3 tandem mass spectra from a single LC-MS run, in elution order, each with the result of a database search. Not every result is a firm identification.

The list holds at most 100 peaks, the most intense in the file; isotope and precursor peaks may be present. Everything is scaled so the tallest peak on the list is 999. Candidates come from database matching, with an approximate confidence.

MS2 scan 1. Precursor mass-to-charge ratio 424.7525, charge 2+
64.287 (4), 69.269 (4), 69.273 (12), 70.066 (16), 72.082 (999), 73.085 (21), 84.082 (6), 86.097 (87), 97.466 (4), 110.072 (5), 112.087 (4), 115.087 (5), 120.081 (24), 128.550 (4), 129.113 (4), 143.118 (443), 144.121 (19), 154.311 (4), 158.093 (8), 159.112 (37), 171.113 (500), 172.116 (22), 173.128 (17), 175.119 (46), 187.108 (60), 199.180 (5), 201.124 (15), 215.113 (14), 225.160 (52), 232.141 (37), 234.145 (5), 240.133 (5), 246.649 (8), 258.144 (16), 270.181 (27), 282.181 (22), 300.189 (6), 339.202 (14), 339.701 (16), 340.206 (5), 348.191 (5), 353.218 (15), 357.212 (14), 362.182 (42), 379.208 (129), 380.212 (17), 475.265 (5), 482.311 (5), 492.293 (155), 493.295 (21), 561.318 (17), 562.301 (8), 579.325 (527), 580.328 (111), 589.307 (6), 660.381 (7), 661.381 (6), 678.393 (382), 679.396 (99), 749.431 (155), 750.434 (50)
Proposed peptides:
  VAVSIFGR	0.99
Theoretical neutral mass: 847.4916 Da
Error: -1.3 ppm
Matched intensity: 96%
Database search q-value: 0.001
Fragment ions: 72.082 V immonium, 73.085 V immonium M+1, 86.097 L/I immonium, 112.087 R-NH3 immonium, 120.081 F immonium, 129.113 R immonium, 143.118 a2, 144.121 a2 M+1, 158.093 y1-NH3, 159.112 internal-VS-CO, 171.113 b2, 172.116 b2 M+1, 173.128 internal-SI-CO, 175.119 y1, 187.108 internal-VS, 201.124 internal-SI, 215.113 y2-NH3, 232.141 y2, 240.133 internal-AVS-H2O, 246.649 y4++, 258.144 internal-AVS, 270.181 b3, 282.181 internal-VSI-H2O, 300.189 internal-VSI, 339.202 b4-H2O, 339.701 y6++, 340.206 y6++ M+1, 348.191 internal-SIF, 357.212 b4, 362.182 y3-NH3, 379.208 y3, 380.212 y3 M+1, 475.265 y4-NH3, 492.293 y4, 493.295 y4 M+1, 561.318 y5-H2O, 562.301 y5-NH3, 579.325 y5, 580.328 y5 M+1, 660.381 y6-H2O, 678.393 y6, 679.396 y6 M+1, 749.431 y7, 750.434 y7 M+1

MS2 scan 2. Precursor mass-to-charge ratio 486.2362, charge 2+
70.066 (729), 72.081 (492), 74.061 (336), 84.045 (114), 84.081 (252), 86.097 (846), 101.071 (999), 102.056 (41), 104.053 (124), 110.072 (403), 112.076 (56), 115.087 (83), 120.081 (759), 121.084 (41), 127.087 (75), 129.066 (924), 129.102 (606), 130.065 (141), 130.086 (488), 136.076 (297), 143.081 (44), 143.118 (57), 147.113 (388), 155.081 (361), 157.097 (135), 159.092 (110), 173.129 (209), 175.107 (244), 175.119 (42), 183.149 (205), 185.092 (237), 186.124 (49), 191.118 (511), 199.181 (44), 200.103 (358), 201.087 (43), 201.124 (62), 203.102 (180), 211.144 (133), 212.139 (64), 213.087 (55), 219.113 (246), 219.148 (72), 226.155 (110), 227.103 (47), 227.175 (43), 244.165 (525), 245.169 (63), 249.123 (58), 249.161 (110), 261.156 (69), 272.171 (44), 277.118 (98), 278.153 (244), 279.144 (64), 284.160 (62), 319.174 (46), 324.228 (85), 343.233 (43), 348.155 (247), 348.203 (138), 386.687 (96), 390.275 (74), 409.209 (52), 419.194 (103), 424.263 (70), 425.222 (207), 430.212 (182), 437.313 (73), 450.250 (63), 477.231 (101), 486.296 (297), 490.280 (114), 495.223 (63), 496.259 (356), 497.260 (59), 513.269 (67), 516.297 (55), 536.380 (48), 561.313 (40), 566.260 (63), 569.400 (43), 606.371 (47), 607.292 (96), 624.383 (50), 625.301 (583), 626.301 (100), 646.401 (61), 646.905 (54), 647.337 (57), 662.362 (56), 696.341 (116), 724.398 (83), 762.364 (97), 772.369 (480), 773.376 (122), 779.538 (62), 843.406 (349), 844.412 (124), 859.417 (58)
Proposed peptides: no reliable match

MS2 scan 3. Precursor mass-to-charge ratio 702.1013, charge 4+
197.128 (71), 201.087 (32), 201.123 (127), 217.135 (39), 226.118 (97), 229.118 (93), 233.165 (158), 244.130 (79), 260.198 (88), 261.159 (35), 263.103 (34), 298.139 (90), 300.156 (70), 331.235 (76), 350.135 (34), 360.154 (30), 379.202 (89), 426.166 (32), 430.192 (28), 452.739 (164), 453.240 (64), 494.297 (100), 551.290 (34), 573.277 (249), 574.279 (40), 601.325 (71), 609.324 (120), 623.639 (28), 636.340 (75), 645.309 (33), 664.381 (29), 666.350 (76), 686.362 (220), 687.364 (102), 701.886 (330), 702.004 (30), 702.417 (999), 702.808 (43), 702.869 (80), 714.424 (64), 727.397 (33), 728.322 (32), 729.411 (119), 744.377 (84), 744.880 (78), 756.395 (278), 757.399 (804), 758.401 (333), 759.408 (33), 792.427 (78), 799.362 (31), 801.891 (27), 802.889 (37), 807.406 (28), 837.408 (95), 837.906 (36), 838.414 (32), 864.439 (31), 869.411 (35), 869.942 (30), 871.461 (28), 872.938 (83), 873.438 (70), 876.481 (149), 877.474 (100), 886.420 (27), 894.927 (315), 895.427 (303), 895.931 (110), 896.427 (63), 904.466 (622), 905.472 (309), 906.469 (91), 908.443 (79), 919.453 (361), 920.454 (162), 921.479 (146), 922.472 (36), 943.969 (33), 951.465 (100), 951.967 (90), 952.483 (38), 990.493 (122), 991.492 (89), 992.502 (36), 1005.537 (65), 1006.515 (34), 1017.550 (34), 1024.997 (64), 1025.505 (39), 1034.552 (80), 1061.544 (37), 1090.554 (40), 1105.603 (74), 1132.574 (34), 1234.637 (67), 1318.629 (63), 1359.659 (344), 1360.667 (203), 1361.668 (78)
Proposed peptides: no confident match

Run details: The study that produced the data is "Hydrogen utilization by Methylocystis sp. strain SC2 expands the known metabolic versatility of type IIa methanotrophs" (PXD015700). Sampled organism(s): Methylocystis hydrogenophila. Sample conditions: strain: SC2; material: cells. Protease: trypsin. Note that the instrument was Q Exactive.